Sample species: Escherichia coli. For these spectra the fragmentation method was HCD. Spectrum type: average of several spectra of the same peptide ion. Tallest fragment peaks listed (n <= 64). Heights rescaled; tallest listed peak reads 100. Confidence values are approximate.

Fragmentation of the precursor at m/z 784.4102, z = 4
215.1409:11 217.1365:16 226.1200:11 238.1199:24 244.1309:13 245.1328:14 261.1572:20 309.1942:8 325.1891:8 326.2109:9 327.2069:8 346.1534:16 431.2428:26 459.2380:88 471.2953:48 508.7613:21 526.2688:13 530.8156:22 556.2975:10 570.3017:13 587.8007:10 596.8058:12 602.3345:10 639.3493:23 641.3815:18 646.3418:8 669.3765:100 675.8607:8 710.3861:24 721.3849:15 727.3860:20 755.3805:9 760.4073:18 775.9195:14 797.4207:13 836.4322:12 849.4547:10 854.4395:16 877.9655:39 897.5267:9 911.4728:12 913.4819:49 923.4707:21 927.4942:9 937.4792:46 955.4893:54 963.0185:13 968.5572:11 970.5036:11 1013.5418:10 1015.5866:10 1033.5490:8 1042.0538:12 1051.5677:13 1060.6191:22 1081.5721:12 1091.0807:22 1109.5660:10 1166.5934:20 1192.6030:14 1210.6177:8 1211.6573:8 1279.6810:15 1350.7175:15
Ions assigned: y2 +NK at 261.16 | y4 +PL at 471.30 | y5 +M at 602.33 | y7 +GT at 760.41 | y8 +Y at 923.47 | y9 +K at 1051.57 | y10 +D at 1166.59 | y11 +L at 1279.68 | y12 +A at 1350.72 | y12^2 at 675.86 | y14^2 +SL at 775.92 | y15^2 +F at 849.45 | y16^2 +G at 877.97 | y17^2 +A at 913.48 | y18^2 +V at 963.02 | y19^2 +T at 1013.54 | y20^2 +G at 1042.05 | y21^3 +P at 727.39 | b5 at 526.27 | b6 +L at 639.35 | b7 +A at 710.39 | b8 +S at 797.42 | b9 +G at 854.44 | b10 +T at 955.49 | b12 +PG at 1109.57 | b13 +T at 1210.62 | b18^2 at 836.43 | y2-NH3 at 244.13 | y9-H2O at 1033.55 | y21-H2O^2 at 1081.57 | b10-H2O at 937.48 | b13-H2O at 1192.60 | b13-H2O^2 at 596.81 | b14-H2O^2 at 646.34 | a10 at 927.49 | internal-LT at 215.14 | internal-PLN at 325.19
First choice: SLTSHLASGTPGTVAGFSLALDKYGTMPLNK
Confidence: confident
Formula: C139H224N36O44S
Calculated mass: 3133.6118 Da
Protein's organism: Escherichia coli
Order not fixed by the main ion series: S1-H5, G25-T26, P28-L29, N30-K31